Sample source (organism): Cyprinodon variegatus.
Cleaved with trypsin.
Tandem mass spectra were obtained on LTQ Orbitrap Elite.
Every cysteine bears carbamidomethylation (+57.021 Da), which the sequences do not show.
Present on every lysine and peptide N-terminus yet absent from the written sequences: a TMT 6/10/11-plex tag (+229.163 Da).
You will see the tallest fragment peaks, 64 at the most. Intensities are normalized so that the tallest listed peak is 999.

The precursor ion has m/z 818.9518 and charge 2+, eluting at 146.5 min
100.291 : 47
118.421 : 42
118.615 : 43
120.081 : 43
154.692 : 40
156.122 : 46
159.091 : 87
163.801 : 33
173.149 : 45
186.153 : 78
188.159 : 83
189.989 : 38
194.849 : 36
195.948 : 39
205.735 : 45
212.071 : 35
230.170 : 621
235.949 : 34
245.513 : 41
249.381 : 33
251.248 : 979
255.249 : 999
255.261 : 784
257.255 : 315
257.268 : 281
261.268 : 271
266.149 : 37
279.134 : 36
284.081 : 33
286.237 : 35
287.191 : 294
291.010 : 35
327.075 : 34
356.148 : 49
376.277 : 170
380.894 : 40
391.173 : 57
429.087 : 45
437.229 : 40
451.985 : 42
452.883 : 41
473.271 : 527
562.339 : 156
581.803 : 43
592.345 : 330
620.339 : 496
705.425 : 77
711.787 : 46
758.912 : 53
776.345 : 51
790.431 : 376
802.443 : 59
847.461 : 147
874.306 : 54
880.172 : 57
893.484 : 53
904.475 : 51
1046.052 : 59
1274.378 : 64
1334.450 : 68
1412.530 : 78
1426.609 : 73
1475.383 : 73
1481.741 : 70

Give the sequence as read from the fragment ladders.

Since the precursor at m/z 818.9518 has charge 2+, its neutral mass is 1635.889 Da.

From the C-terminus, the y series, with water plus one proton (19.018) as its origin:
y1 376.277: +357.259 = K(+229.16)
y? 562.339: +186.062 = tentatively W, or A + D, or E + G, order unknown
y? 790.431: +228.092 = tentatively D + L/I, or E + V, or M + P, or N + N, order unknown
y? 904.475: +114.044 = N
Mass difference, last y ion to MH+: 732.42 = a gap, not read here

b-ion ladder, read starting at the N-terminus, from a single proton (1.007):
b1 287.191: +286.184 = G with the terminal +229.16
b2 473.271: +186.080 = W
b3 620.339: +147.068 = F
b5 847.461: +227.122 = tentatively A + R, or L/I + N, or Q + V, order unknown

The complement of y 904.475 lies 113.09 from b 620.339: L/I

From these steps alone: GWFLN[gap 228.092][gap 186.062]K. Mass does not tell L from I, so L stands for either.

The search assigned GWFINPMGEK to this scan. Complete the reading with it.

228.092 = PM (calculated 228.093)
186.062 = GE (calculated 186.064)
Calculated mass 1635.885 Da; observed 1635.889 Da.

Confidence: near certain, 99%
Marked peaks:
376.277	y1
562.339	y3
790.431	y5
904.475	y6
287.191	b1
473.271	b2
620.339	b3
847.461	b5
592.345	a3
120.081	immonium F
159.091	immonium W
230.170	intact tag